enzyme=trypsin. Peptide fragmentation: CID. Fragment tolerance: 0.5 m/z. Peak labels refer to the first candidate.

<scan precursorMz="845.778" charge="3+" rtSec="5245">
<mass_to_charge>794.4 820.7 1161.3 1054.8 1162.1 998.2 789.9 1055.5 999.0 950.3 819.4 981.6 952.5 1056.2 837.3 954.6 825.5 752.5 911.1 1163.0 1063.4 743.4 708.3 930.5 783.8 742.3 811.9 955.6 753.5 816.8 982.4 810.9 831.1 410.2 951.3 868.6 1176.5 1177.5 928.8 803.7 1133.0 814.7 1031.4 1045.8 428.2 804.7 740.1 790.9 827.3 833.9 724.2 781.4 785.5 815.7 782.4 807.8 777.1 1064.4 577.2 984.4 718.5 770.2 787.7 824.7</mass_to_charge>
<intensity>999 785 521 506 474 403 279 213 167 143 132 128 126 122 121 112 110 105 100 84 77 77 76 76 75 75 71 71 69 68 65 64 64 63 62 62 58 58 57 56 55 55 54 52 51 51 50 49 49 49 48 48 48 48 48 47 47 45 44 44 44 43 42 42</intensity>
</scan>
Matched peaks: b_5-H2O+ at 410.2, b_5+ at 428.2, b_16-H2O++ or b_9-H2O+ at 794.4, y_16++ at 911.1, y_8+ at 930.5, y_17++ at 954.6, y_18++ at 998.2, y_19++ at 1054.8, y_22++ at 1161.3
Candidates, best first: {"TIGGVISSPELAEDLTGTEILLER and a sodium ion in place of a proton (+21.982 Da), position not fixed by the fragments": 0.40, "anything else": 0.60}